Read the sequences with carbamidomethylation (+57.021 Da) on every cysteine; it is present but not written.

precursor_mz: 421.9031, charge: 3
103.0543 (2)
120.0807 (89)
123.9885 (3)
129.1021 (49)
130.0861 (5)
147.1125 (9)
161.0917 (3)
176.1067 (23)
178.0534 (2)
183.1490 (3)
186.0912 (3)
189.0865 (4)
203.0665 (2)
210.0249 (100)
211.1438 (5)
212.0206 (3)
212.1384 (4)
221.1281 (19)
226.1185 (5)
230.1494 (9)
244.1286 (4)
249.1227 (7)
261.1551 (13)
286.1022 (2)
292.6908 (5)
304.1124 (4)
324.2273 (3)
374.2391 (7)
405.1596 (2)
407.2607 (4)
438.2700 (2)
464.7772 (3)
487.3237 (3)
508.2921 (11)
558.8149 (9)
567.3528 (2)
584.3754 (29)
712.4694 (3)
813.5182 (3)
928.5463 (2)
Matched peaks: imm(F) at 120.0807 | y1-H2O at 129.1021 | y1-NH3 at 130.0861 | y1 at 147.1125 | int TS-CO at 161.0917 | int PI-CO at 183.1490 | int TS at 189.0865 | int SD at 203.0665 | int PI at 211.1438 | int TK-H2O at 212.1384 | a2 at 221.1281 | int TK at 230.1494 | y2-NH3 at 244.1286 | b2 at 249.1227 | y2 at 261.1551 | int TSD-H2O at 286.1022 | y5(2+) at 292.6908 | int TSD at 304.1124 | int PII at 324.2273 | y3 at 374.2391 | int TSDT at 405.1596 | y7(2+) at 407.2607 | int PIIN at 438.2700 | y8(2+) at 464.7772 | y4 at 487.3237 | y9(2+) at 508.2921 | y10(2+) at 558.8149 | y5-NH3 at 567.3528 | y5 at 584.3754 | y6 at 712.4694 | y7 at 813.5182 | y8 at 928.5463
Sequence: FTSDTKPIINK
Chance of being right: 99%
Competing matches: nothing close
Formula: C57H94N14O18
Calculated monoisotopic mass: 1262.6871 Da
Precursor mass error: +0.3 ppm
Observed mass: 1262.687 Da

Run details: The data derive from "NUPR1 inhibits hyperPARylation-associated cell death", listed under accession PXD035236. The sample originates from Homo sapiens. Sample conditions: strain: MiaPaCa-2; material: cell lysate immunoprecipitate; genotype: Flag-NUPR1 overexpression; treatment: control (complete DMEM); time: 24 h; extract: anti-Flag immunoprecipitation. enzyme=trypsin. Fragmentation: HCD; instrument: Q Exactive Plus.